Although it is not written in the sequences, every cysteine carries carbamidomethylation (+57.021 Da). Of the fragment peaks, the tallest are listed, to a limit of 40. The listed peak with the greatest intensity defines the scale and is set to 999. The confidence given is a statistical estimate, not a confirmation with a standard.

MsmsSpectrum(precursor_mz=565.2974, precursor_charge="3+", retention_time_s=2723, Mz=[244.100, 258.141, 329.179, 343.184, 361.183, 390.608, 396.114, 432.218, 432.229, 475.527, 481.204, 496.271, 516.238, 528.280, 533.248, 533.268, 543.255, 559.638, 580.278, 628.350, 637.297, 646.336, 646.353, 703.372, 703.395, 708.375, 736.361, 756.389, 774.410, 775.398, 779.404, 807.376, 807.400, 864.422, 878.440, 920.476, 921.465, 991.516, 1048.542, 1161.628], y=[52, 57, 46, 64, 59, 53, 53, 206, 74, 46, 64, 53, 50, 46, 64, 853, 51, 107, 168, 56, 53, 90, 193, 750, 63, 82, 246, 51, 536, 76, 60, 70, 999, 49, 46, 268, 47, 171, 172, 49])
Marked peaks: y3+ at 361.183, y4+ at 432.218, y5+ at 533.268, y6+ at 646.353, y7+ at 703.372, y8+ at 774.410, b4+ at 481.204, b5+ at 580.278, b6+ at 637.297, b7+ at 736.361, b8+ at 807.400, b9+ at 920.476, b10+ at 991.516, b10++ at 496.271, b11+ at 1048.542, b12+ at 1161.628, y5-NH3+ at 516.238, y6-H2O+ at 628.350, y7-H2O++ at 343.184, a8+ at 779.404
Rank 1: IDDHVGVAIAGLTADAR
ID confidence: confident
Close rivals: none
Modifications: none; Molecular formula: C72H120N22O25; Precursor error: -5.4 ppm; Explained intensity: 81%; Bond coverage: 11 of 16; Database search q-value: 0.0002; Source protein: Proteasome subunit alpha (NEF87_002554, A0ABY6HRY4); Residues: 64-80; Measured neutral mass: 1692.870 Da; Order taken from the database: I1-H4, D15-R17

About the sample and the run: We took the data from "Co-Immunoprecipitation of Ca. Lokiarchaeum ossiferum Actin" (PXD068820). The sample comes from Candidatus Lokiarchaeum ossiferum. The study asks which proteins interact with the archaeal actin homologue (Lokiactin) in the Asgard archaeon Candidatus Lokiarchaeum ossiferum, as part of work on actin-dependent protrusion dynamics and crawling motility. Formaldehyde-crosslinked enrichment cultures were lysed, and Lokiactin complexes were immunoprecipitated with an anti-Lokiactin antibody, with IgG beads as the negative control, in replicate pull-downs. Peptides were generated by digestion with trypsin. Tandem mass spectra were obtained on timsTOF HT.